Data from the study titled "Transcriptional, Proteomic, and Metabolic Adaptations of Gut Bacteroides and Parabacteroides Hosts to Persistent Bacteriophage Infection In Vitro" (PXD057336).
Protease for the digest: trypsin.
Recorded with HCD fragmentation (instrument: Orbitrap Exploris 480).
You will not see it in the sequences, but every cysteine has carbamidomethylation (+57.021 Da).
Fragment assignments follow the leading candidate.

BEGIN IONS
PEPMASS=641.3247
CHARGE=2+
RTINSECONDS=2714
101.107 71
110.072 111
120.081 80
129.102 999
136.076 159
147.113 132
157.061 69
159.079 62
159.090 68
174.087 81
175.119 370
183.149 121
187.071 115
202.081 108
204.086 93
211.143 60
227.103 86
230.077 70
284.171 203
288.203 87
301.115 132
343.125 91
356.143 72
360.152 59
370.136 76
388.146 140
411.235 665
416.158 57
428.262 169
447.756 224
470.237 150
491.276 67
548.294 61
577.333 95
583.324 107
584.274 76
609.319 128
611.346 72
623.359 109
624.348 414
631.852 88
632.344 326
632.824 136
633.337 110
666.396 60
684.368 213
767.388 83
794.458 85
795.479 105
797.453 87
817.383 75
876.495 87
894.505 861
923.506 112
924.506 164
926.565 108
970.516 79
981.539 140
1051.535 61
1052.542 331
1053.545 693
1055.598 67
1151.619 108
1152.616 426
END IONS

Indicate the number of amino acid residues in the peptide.
It has 12 residues.

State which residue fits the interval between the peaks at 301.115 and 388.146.
The difference is 87.031, which corresponds to serine (S), residue mass 87.032.

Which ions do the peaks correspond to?
101.11 = imm(K); 110.07 = imm(H); 129.10 = y1-H2O; 147.11 = y1; 159.08 = a2; 187.07 = b2; 284.17 = y2; 301.12 = b3; 360.15 = a4; 370.14 = b4-H2O; 388.15 = b4; 447.76 = y8++; 470.24 = y4; 491.28 = y9++; 548.29 = y10++; 583.32 = y5; 684.37 = y6; 797.45 = y7; 876.50 = y8-H2O; 894.51 = y8; 981.54 = y9

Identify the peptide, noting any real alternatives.
ADNSPLTIADHK
Match confidence: 99%

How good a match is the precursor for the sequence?
Compared with the calculated m/z (641.3253), the error amounts to -1.0 ppm.

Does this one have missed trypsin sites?
It has none.

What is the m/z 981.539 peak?
That peak, m/z 981.539, is y9: the last 9 residues (SPLTIADHK), charge 1+.

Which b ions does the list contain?
b2, b3 and b4.